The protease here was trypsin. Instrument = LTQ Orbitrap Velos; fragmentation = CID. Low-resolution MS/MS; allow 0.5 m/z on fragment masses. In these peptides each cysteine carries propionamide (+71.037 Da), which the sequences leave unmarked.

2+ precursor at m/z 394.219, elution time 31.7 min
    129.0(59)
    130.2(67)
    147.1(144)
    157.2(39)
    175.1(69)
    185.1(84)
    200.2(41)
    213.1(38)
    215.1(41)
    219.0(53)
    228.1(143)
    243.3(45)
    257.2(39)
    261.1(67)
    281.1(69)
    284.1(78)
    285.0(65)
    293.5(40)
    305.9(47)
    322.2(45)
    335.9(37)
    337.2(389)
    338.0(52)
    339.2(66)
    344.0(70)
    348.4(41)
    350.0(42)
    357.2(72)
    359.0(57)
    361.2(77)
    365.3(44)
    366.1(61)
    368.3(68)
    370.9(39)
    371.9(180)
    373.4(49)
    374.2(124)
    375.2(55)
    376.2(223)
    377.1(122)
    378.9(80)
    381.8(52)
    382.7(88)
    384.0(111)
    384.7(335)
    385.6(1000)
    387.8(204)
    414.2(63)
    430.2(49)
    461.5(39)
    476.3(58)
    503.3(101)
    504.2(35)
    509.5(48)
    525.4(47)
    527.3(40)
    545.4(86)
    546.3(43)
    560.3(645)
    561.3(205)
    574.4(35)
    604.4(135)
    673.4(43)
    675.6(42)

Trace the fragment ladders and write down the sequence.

The neutral mass of the precursor (m/z 394.219, 2+) is 786.423 Da.

Stepping through the y ions from the C-terminus, beginning from water plus a proton (19.018):
y1 147.1: +128.1 = K/Q
y2 261.1: +114.0 = N
y3 374.2: +113.1 = L/I
y4 503.3: +129.1 = E
y5 560.3: +57.0 = G
y6 673.4: +113.1 = L/I
Delta mass, final y ion to intact peptide (MH+): 114.0 = a mass that would fit N, or G + G

b ladder (N-terminus first), start = proton (1.007):
b(n) 228.1: +227.1 = maybe A + R, or K/Q + V, or L/I + N; order not shown
b(n) 414.2: +186.1 = maybe W, or A + D, or E + G, or S + V; order not shown
b(n) 527.3: +113.1 = L/I
Step from the final b ion to the whole peptide (MH+ - H2O): 242.1 = maybe E + L/I, or K/Q + N; order not shown

Together the steps give (114.0 Da)LGELN(K/Q), with each open stretch written as its mass. Any L could be I.

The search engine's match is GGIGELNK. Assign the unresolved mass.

114.0: GG, 114.043 by calculation
The peptide's calculated mass is 786.424 Da.

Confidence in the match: 0.99
Fragment matches:
- precursor-H2O 2+, 385.6
- y5, 560.3
- y6 2+, 337.2
- y5 isotope, 561.3
- y1, 147.1
- b3, 228.1
- y3, 374.2
- y4, 503.3
- y2, 261.1
- b5, 414.2
- y6, 673.4
- a3, 200.2
- b6, 527.3
- y4 isotope, 504.2